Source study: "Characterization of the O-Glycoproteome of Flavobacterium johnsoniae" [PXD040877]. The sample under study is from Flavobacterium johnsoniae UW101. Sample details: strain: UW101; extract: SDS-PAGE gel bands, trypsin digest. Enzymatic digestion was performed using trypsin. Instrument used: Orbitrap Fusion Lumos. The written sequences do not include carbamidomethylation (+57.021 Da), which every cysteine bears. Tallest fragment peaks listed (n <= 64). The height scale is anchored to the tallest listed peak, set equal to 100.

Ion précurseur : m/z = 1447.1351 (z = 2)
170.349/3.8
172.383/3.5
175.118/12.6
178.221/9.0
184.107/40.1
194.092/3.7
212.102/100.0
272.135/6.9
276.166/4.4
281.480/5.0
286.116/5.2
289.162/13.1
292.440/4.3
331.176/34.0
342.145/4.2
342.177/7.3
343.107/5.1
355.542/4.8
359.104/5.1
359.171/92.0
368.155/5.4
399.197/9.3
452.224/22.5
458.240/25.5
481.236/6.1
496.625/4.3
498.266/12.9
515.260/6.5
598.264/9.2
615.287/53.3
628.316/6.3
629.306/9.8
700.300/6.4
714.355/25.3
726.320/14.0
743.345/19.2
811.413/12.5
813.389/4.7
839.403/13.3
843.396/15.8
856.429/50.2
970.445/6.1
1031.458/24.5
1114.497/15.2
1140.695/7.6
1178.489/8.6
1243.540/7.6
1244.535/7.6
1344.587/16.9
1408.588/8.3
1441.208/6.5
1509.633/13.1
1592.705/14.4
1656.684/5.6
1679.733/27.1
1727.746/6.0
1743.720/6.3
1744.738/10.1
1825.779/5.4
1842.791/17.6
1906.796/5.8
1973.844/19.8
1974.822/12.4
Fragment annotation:
| m/z | ion |
|---|---|
| 175.12 | y1 +R |
| 289.16 | y2 +N |
| 452.22 | y3 +Y |
| 615.29 | y4 +Y |
| 714.36 | y5 +V |
| 843.40 | y6 +E |
| 1031.46 | y8 +GM |
| 1178.49 | y9 +M(ox) |
| 1408.59 | y11 +TE |
| 1509.63 | y12 +T |
| 1743.72 | y14 +SF |
| 1906.80 | y15 +Y |
| 212.10 | b2 +(+26)-NA |
| 359.17 | b3 +F |
| 458.24 | b4 +V |
| 515.26 | b5 +G |
| 629.31 | b6 +N |
| 743.35 | b7 +N |
| 856.43 | b8 +I |
| 272.14 | y2-17 |
| 598.26 | y4-17 |
| 1114.50 | y9-64 |
| 1243.54 | y10-64 |
| 1344.59 | y11-64 |
| 1592.71 | y13-64 |
| 1679.73 | y14-64 |
| 1842.79 | y15-64 |
| 1973.84 | y16-64 |
| 194.09 | b2-18 |
| 342.15 | b3-17 |
| 726.32 | b7-17 |
| 839.40 | b8-17 |
| 970.45 | b9-17 |
| 184.11 | a2 |
| 331.18 | a3 |
| 286.12 | internal GNN |
| 342.18 | internal NNI |
| 399.20 | internal GNNI |
| 1244.54 | y10-64+i |
| 1744.74 | y14+i |
Likeliest peptide: (+26)-NAFVGNNIMYSFTTEM(ox)GMEVYYNR (highly likely)
PTMs: an acetaldehyde adduct on the N-terminus and oxidation on M16
Theoretical neutral mass: 2892.2557 Da
Precursor error: -0.0 ppm
Protein: Porin (Fjoh_1779, A5FJ03)
Residues: 191-214
Protein's organism: Flavobacterium johnsoniae